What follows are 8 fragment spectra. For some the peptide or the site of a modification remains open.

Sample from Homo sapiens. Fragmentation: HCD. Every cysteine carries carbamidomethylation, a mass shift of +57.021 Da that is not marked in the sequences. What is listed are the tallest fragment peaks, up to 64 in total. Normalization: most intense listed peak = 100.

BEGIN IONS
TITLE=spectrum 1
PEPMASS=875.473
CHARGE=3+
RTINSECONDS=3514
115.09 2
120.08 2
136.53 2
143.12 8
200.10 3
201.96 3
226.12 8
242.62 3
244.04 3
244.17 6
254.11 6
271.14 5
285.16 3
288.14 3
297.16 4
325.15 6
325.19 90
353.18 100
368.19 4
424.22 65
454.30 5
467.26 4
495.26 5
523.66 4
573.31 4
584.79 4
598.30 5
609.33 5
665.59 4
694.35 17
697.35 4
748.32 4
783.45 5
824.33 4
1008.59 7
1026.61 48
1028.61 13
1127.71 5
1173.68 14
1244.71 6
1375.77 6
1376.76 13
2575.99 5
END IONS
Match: (-17.03)-QAAVAAQAAAAAATVMAFPPGALHPLPK 90%
Chemical formula: C120H190N32O32S | Intensity explained: 76% | Protein match: Muscleblind-like protein 2 (MBNL2, Q5VZF2) | Neutral mass: 2623.397 Da
Annotated peaks:
imm(F) 120.08
internal AQ 200.10
a3+ 226.12
y2+ 244.17
b3+ 254.11
internal AAQ 271.14
internal AAAA 285.16
a4+ 325.19
b4+ 353.18
b5+ 424.22
y4+ 454.30
a6+ 467.26
b6+ 495.26
internal PPGALH 573.31
b8+ 694.35
y10+ 1026.61
y11+ 1173.68
y12+ 1244.71

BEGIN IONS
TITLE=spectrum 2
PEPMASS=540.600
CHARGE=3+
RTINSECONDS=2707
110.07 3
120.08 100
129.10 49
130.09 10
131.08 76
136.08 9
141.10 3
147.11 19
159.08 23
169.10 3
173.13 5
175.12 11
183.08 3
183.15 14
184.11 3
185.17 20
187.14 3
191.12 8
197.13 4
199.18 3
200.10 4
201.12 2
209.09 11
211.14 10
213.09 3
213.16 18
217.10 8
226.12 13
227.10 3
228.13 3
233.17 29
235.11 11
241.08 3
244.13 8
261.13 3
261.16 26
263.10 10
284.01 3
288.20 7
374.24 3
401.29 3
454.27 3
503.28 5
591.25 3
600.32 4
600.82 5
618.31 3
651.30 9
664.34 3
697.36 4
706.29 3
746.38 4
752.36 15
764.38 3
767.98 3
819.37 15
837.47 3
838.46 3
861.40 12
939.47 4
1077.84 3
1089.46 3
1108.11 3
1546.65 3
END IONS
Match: SAFDPLKN(+0.98)QDEINK 75%; alternatively SAFDPLKNQ(+0.98)DEINK 15%
Protein match: Protein TFG (TFG, Q92734) | Neutral mass: 1618.778 Da
Annotated peaks under the best match:
imm(F) 120.08
y1-H2O+ 129.10
y1-NH3+ 130.09
y2++ 131.08
y1+ 147.11
b2+ 159.08
internal PL-CO 183.15
internal PL 211.14
internal DP 213.09
internal IN 228.13
internal FD-CO 235.11
y2-NH3+ 244.13
y2+ 261.16
internal FD 263.10
y3+ 374.24
internal DPLK 454.27
y4+ 503.28
y10++ 600.32
y10++ isotope 600.82
y5+ 618.31
y7+ 861.40

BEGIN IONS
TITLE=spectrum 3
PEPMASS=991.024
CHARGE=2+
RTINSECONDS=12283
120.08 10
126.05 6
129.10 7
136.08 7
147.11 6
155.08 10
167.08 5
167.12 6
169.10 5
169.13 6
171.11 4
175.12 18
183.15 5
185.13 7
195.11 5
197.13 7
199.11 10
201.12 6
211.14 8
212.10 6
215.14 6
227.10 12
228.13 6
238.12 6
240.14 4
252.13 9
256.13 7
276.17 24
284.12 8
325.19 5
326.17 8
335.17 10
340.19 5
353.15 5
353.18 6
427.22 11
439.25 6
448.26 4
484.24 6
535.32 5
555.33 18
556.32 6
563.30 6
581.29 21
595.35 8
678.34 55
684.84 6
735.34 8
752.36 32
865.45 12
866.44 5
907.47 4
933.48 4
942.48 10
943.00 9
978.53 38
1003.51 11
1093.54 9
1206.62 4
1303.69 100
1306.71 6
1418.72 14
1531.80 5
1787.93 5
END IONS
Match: PPGPTLDPLDLLPYSETR 98%
Chemical formula: C90H141N21O29 | Intensity explained: 66% | Protein match: Zinc finger CCCH domain-containing protein 7B (ZC3H7B, Q9UGR2) | Neutral mass: 1980.033 Da
Annotated peaks:
imm(Y) 136.08
internal PG 155.08
a2+ 167.12
internal PT-CO 171.11
y1+ 175.12
internal PL-CO 183.15
b2+ 195.11
internal TL-H2O 197.13
internal PT 199.11
internal PL 211.14
internal TL 215.14
internal GPT-H2O 238.12
b3+ 252.13
internal GPT 256.13
y2+ 276.17
internal LDP 326.17
internal PGPT 353.18
internal PTLD 427.22
internal LDPL 439.25
b7+ 678.34
y6-NH3+ 735.34
y6+ 752.36
y7+ 865.45
y17++ 942.48
y8+ 978.53
b10+ 1003.51
y9+ 1093.54
y11+ 1303.69
y12+ 1418.72
y13+ 1531.80

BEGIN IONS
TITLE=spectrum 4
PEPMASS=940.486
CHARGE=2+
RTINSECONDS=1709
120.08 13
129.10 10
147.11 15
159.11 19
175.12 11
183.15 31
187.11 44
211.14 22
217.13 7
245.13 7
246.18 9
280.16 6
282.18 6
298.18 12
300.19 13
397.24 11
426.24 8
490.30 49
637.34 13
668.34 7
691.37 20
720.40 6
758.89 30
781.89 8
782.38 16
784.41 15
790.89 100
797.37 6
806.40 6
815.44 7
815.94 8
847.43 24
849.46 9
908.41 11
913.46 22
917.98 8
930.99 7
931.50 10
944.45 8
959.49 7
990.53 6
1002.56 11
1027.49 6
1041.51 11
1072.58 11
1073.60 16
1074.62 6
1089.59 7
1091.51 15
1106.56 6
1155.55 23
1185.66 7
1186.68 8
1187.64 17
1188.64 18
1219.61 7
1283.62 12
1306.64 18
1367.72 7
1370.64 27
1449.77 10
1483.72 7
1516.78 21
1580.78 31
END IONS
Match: SVLPLSQNQEFM(+15.99)PFVK 99%
Chemical formula: C86H134N20O25S | Intensity explained: 71% | Protein match: Glycine--tRNA ligase (GARS1, P41250) | Neutral mass: 1878.957 Da
Annotated peaks:
imm(F) 120.08
y1-H2O+ 129.10
y1+ 147.11
a2+ 159.11
internal LP-CO 183.15
b2+ 187.11
internal LP 211.14
internal PF-CO 217.13
internal PF 245.13
y2+ 246.18
internal PLS-H2O 280.16
b3-H2O+ 282.18
internal PLS 298.18
b3+ 300.19
b4+ 397.24
internal PLSQ 426.24
y4+ 490.30
y5+ 637.34
internal PLSQNQ 668.34
y6-CH4SO+ 720.40
y13-CH4SO++ 758.89
y13-H2O++ 781.89
y13-NH3++ 782.38
y6+ 784.41
y13++ 790.89
y14-CH4SO++ 815.44
y14-CH4SO++ isotope 815.94
y14++ 847.43
y8+ 1041.51
y9+ 1155.55
y10-CH4SO+ 1219.61
y10+ 1283.62
y11-CH4SO+ 1306.64
y11+ 1370.64
y12+ 1483.72
y13-CH4SO+ 1516.78
y13+ 1580.78

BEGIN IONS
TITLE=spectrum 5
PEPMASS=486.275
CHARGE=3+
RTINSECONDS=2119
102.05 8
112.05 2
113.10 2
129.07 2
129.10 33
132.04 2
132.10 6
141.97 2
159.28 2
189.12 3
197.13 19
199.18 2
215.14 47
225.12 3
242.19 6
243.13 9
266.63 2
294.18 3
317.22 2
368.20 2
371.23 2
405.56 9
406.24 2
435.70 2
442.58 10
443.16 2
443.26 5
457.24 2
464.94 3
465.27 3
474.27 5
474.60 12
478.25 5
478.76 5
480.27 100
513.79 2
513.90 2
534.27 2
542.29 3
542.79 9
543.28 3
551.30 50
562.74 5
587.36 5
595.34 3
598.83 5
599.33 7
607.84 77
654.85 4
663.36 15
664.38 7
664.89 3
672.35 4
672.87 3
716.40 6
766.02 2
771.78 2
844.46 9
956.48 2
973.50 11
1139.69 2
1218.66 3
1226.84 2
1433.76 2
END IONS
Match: EILKEQENRKGL 99%
Chemical formula: C62H109N19O21 | Intensity explained: 73% | Protein match: Parkinson disease protein 7 (PARK7, Q99497) | Neutral mass: 1455.803 Da
Annotated peaks:
a1+ 102.05
y1+ 132.10
y2+ 189.12
a2+ 215.14
b2-H2O+ 225.12
internal LK 242.19
b2+ 243.13
y5++ 294.18
y3+ 317.22
y10+++ 405.56
y11+++ 443.26
y8-H2O++ 478.25
precursor-H2O+++ 480.27
y9-H2O++ 542.29
y9-NH3++ 542.79
y9++ 551.30
y5+ 587.36
b5-H2O+ 595.34
y10-H2O++ 598.83
y10-NH3++ 599.33
y10++ 607.84
b11-NH3++ 654.85
b11++ 663.36
y11++ 664.38
y6+ 716.40
y7+ 844.46
y8-NH3+ 956.48
y8+ 973.50

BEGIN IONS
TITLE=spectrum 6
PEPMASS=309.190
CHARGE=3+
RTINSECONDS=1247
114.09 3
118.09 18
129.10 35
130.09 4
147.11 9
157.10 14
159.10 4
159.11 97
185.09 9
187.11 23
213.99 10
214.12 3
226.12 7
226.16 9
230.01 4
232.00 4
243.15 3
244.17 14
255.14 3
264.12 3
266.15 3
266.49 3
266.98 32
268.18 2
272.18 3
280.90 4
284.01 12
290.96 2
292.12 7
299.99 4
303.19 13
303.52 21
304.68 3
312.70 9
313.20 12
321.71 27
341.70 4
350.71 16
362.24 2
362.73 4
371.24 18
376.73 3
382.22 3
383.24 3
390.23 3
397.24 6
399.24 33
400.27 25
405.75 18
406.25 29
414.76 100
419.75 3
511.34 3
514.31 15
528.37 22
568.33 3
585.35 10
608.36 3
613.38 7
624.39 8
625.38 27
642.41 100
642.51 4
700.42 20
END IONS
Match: PSVNKRPK 90%
Chemical formula: C40H72N14O11 | Intensity explained: 71% | Protein match: Protein MANBAL (MANBAL, Q9NQG1) | Neutral mass: 924.548 Da
Annotated peaks:
y1-H2O+ 129.10
y1-NH3+ 130.09
y1+ 147.11
a2+ 157.10
internal SV-CO 159.11
b2+ 185.09
internal SV 187.11
internal VN 214.12
y2-H2O+ 226.16
internal NK 243.15
y2+ 244.17
b5-NH3++ 255.14
b3-H2O+ 266.15
precursor-H2O+++ 303.19
precursor-NH3+++ 303.52
y5-NH3++ 313.20
y5++ 321.71
b6++ 341.70
y6-NH3++ 362.73
y6++ 371.24
y3-NH3+ 383.24
b7++ 390.23
y3+ 400.27
y7-H2O++ 405.75
y7-NH3++ 406.25
y7++ 414.76
y4-NH3+ 511.34
y4+ 528.37
y5-NH3+ 625.38
y5+ 642.41

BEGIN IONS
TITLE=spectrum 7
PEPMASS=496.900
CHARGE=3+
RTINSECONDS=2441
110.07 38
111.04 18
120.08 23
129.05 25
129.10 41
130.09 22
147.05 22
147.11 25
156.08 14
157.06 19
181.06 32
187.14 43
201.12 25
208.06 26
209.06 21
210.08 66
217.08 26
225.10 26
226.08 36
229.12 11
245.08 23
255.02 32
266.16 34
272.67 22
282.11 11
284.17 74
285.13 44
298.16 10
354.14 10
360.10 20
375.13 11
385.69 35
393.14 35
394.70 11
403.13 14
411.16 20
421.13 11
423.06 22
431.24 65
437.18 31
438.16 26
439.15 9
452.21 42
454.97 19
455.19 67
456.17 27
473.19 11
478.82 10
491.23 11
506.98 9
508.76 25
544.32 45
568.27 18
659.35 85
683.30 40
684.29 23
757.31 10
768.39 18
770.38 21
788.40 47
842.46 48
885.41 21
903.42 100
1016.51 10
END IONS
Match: QNETLDEDLFHK 90%
Chemical formula: C64H97N17O24 | Intensity explained: 64% | Protein match: Fermitin family homolog 1 (FERMT1, Q9BQL6) | Neutral mass: 1487.678 Da
Annotated peaks:
imm(H) 110.07
imm(F) 120.08
y1-H2O+ 129.10
y1-NH3+ 130.09
y1+ 147.11
internal LD-CO 201.12
internal DE-CO 217.08
b2-H2O+ 225.10
b2-NH3+ 226.08
internal LD 229.12
internal DE 245.08
y2-H2O+ 266.16
y4++ 272.67
y2+ 284.17
internal FH 285.13
b3-H2O+ 354.14
internal DED 360.10
y6-H2O++ 385.69
y6++ 394.70
y3+ 431.24
y7++ 452.21
b4-H2O+ 455.19
b4-NH3+ 456.17
b4+ 473.19
precursor-NH3+++ 491.23
y8++ 508.76
y4+ 544.32
b5-H2O+ 568.27
y5+ 659.35
b6-H2O+ 683.30
y6-H2O+ 770.38
y6+ 788.40
y7-H2O+ 885.41
y7+ 903.42
y8+ 1016.51

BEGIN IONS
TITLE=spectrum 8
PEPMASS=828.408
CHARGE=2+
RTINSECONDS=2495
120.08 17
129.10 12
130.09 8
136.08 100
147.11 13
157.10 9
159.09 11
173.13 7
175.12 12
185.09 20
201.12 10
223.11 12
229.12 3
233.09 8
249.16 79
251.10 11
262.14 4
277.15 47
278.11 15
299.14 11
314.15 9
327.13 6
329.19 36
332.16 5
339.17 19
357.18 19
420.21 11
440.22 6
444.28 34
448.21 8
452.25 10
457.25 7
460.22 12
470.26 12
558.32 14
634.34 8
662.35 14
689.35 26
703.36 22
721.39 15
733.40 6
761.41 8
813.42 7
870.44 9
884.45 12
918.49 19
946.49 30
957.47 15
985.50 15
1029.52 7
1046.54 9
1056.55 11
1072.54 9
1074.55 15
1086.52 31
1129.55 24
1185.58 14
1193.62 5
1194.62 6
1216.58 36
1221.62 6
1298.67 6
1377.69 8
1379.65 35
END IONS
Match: IYYSGSTYYNPSLK 90%
Chemical formula: C78H110N16O24 | Intensity explained: 54% | Neutral mass: 1654.801 Da
Annotated peaks:
y1-H2O+ 129.10
y1-NH3+ 130.09
imm(Y) 136.08
y1+ 147.11
internal PS-CO 157.10
internal SL-CO 173.13
internal PS 185.09
internal SL 201.12
internal YS-CO 223.11
internal YS-H2O 233.09
a2+ 249.16
internal YS 251.10
b2+ 277.15
internal YN 278.11
internal YY-CO 299.14
internal YY 327.13
b3+ 440.22
y4+ 444.28
y5+ 558.32
y6+ 721.39
y7+ 884.45
y8+ 985.50
y9+ 1072.54
y10+ 1129.55
y11+ 1216.58
y12+ 1379.65